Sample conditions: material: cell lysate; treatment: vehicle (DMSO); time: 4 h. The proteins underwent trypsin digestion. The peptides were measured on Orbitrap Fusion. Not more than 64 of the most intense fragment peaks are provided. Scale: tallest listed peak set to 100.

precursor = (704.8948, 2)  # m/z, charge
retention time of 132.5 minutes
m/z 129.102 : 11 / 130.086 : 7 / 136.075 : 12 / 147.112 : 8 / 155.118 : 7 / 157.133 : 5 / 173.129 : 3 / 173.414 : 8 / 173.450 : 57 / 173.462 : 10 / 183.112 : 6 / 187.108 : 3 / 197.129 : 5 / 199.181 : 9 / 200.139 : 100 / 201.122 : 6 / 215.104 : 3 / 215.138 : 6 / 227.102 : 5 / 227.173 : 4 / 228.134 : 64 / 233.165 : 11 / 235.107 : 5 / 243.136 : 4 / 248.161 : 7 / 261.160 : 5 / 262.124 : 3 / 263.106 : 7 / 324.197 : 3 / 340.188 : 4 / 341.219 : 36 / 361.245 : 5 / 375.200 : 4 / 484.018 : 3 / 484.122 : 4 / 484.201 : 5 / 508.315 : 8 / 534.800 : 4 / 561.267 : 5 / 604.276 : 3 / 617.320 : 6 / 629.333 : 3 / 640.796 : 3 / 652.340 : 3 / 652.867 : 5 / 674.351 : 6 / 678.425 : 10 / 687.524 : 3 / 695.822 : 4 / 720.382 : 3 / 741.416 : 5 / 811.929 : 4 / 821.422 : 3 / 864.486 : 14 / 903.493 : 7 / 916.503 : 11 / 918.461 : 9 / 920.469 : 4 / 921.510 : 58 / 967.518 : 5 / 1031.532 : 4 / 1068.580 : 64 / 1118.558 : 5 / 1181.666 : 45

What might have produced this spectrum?
NILFGGEGLFLTK (prob. 99%)

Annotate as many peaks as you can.
y1 147.112, y2 248.161, y3 361.245, y4 508.315, y6 678.425, y8 864.486, y9 921.510, y10 1068.580, y10^2 534.800, y11 1181.666, b2 228.134, b3 341.219, y1-18 129.102, y1-17 130.086, y9-18 903.493, b3-17 324.197, b10-17 1031.532, a2 200.139, LT-18 internal 197.129, LT internal 215.138, LF-28 internal 233.165, LF internal 261.160

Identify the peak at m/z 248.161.
Ion: y2. m/z: 248.161. Corresponds to the last 2 residues (TK), charge 1+.

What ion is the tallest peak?
Ion: a2. m/z: 200.139. Corresponds to the first 2 residues (NI), charge 1+, minus CO.